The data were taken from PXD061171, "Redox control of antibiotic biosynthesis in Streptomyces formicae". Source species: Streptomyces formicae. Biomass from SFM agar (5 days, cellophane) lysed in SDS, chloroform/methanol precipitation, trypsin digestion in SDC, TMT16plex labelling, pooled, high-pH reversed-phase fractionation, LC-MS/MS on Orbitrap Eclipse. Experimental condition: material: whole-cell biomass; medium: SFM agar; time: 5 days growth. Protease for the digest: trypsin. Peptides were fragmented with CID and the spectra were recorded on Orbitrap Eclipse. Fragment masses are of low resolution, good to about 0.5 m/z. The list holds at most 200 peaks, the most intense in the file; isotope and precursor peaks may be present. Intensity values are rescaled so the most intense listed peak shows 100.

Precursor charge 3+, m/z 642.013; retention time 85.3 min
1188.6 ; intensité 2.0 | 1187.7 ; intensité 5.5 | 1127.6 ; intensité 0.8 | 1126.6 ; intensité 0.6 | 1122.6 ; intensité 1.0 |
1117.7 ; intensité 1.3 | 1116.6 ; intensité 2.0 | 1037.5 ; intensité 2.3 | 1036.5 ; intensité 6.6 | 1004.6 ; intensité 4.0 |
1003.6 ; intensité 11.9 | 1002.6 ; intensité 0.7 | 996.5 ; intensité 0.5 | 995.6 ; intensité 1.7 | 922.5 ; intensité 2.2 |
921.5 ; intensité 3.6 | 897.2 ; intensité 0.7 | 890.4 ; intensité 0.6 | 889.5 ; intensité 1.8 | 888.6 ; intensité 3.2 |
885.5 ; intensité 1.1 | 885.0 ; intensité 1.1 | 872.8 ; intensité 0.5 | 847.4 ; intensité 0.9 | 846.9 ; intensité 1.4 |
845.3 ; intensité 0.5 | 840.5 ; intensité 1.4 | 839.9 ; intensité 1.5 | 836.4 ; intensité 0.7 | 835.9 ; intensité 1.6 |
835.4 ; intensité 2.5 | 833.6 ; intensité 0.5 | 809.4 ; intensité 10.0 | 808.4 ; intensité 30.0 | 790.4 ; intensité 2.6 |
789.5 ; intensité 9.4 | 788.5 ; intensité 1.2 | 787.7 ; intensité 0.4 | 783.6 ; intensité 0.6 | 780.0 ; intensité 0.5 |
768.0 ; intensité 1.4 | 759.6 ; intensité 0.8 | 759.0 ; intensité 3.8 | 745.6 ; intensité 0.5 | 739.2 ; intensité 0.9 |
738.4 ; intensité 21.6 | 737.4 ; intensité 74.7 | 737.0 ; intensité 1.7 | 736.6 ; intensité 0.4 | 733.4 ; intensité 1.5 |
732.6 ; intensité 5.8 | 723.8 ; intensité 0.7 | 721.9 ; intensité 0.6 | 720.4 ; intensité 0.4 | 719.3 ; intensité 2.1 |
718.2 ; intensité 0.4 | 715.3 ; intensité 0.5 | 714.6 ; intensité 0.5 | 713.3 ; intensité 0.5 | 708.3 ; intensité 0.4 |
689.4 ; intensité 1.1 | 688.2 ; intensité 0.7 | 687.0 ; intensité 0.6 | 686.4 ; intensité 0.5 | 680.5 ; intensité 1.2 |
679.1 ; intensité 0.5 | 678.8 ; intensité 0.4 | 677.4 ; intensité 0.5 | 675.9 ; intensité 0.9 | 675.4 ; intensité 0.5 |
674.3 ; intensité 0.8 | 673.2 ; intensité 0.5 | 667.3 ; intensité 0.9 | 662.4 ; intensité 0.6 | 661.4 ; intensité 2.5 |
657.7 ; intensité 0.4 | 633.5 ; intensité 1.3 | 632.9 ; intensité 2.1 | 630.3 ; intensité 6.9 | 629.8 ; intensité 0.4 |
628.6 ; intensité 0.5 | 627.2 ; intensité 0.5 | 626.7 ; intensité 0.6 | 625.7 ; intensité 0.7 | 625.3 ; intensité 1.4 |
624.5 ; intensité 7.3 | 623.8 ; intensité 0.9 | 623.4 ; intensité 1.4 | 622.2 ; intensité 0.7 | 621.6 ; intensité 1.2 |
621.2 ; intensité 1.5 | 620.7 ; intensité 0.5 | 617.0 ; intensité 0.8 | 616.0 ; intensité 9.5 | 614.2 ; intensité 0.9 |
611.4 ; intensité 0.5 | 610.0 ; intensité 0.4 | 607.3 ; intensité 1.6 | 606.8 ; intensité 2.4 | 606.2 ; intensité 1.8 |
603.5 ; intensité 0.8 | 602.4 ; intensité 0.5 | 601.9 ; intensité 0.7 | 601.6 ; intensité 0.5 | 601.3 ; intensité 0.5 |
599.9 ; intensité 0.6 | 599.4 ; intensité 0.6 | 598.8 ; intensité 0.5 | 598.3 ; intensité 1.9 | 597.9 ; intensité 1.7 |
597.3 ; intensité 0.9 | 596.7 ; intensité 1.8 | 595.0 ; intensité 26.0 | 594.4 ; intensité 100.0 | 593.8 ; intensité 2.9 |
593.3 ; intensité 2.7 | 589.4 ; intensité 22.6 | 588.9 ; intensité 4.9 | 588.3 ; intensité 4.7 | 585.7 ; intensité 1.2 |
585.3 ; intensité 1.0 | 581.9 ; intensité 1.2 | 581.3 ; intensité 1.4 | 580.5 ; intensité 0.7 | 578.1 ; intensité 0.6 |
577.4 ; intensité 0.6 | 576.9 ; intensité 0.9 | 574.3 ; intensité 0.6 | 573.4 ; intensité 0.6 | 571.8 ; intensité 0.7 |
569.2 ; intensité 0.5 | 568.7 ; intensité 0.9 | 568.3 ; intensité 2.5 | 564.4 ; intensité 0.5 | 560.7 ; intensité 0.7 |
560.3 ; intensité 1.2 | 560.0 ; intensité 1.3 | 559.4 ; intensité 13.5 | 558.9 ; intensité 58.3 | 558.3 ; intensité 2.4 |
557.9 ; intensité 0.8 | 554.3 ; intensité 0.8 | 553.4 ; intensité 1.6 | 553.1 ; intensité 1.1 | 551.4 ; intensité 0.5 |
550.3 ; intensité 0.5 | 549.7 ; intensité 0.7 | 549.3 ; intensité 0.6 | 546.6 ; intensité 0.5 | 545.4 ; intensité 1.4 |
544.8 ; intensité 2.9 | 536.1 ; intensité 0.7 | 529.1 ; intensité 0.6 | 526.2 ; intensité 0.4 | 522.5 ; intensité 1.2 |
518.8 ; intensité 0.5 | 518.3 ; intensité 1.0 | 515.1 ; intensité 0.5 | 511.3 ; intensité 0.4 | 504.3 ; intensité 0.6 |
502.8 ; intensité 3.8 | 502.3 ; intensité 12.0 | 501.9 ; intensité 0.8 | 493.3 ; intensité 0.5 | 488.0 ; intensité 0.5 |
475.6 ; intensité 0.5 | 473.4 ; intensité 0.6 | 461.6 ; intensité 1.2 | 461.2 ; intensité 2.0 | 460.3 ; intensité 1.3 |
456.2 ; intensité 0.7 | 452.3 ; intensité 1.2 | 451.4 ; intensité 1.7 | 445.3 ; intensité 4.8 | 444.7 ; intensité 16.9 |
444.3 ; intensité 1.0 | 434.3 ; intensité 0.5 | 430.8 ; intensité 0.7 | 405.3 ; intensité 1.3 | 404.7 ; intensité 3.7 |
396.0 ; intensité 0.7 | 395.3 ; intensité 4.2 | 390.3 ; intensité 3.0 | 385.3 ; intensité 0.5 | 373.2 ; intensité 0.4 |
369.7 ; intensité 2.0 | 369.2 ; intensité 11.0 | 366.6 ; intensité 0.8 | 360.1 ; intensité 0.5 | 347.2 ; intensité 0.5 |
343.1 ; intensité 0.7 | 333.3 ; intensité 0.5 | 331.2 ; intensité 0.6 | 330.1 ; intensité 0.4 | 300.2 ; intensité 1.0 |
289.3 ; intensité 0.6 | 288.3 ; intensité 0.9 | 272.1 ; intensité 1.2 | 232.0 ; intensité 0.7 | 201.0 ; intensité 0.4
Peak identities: y_4 390.3, y_7 +PSY 737.4, y_7 2+ 369.2, y_8 +A 808.4, y_8 2+ 404.7, y_9 +I 921.5, y_10 +D 1036.5, y_11 2+ +V 568.3, b_3 +(tmtpro)-GLW 661.4, b_4 +A 732.6, b_5 +G 789.5, b_6 +V 888.6, b_6 2+ 444.7, b_7 +D 1003.6, b_7 2+ 502.3, b_8 +I 1116.6, b_8 2+ 558.9, b_9 +A 1187.7, b_9 2+ 594.4, y_7-H2O 719.3, b_12-H2O 2+ 759.0, b_3 M+1 662.4, y_7-H2O M+1 720.4, b_4 M+1 733.4, y_7 M+1 738.4, y_8 M+1 809.4, b_6 M+1 889.5, y_9 M+1 922.5, b_7 M+1 1004.6, y_10 M+1 1037.5, b_8 M+1 1117.7, b_9 M+1 1188.6
Suggested sequence: (tmtpro)-GLWAGVDIAPSYGTGR
Assignment confidence: 99%
Modifications: a TMTpro tag on the N-terminus; Chemical formula: C81[13C]7H135N21[15N]2O25; Matched intensity: 62%; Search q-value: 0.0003; Source protein: ornithine aminotransferase (KY5_4935c, A0A291QES3); Location: 352-367